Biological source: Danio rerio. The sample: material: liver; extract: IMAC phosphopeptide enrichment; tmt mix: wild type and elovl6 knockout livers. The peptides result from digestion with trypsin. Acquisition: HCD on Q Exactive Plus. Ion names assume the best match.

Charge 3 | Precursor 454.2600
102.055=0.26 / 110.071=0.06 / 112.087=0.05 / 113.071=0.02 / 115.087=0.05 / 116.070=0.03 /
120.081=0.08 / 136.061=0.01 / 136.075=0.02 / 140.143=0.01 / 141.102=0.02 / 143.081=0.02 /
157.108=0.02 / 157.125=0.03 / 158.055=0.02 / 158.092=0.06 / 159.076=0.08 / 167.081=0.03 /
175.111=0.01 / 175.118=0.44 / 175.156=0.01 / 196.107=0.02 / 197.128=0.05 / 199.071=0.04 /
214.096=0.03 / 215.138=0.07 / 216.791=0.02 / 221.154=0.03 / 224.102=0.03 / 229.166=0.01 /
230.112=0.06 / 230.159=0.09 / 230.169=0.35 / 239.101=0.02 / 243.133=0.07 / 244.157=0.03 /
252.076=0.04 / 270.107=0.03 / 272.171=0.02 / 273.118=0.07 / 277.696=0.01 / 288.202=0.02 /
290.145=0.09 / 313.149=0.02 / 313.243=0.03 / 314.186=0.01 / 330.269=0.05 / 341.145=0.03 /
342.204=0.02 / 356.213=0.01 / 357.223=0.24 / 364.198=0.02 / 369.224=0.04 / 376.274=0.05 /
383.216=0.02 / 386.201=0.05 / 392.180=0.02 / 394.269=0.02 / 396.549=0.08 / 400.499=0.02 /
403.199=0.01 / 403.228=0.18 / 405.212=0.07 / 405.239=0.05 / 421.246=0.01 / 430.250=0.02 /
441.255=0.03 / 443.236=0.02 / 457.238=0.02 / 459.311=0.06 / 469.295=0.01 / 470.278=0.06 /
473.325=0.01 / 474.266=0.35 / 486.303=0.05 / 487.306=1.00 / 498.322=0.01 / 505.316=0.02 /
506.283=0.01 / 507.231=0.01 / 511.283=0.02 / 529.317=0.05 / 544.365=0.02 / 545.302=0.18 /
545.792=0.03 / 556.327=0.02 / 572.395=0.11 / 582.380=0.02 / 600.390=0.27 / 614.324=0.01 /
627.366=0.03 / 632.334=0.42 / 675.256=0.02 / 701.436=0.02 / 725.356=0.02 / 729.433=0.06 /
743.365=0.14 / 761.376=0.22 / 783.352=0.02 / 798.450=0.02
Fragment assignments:
175.118 → y1
290.145 → y2
403.228 → y3
474.266 → y4
545.302 → y5
632.334 → y6
761.376 → y7
487.306 → b2
244.157 → b2^2
600.390 → b3
729.433 → b4
157.108 → y1-H2O
158.092 → y1-NH3
273.118 → y2-NH3
386.201 → y3-NH3
457.238 → y4-NH3
614.324 → y6-H2O
743.365 → y7-H2O
469.295 → b2-H2O
470.278 → b2-NH3
582.380 → b3-H2O
356.213 → b4-H2O^2
798.450 → b5-H2O
330.269 → a1
459.311 → a2
572.395 → a3
701.436 → a4
115.087 → internal AA-CO
143.081 → internal AA
159.076 → internal SA
215.138 → internal EI-CO
230.112 → internal SAA
243.133 → internal EI
102.055 → E immonium
112.087 → R-NH3 immonium
230.169 → cleaved tag
Peptide: K[+229.1629]EIESAALDR (prob. 80%); or [+229.1629]-KEIESAALDR (prob. 20%)
These differ only in where the modification sits.
Source protein: WW domain-binding protein 4 (wbp4, A0AC36HI11); Protein positions: 221-230; Taxon: Danio rerio; Neutral mass: 1359.758 Da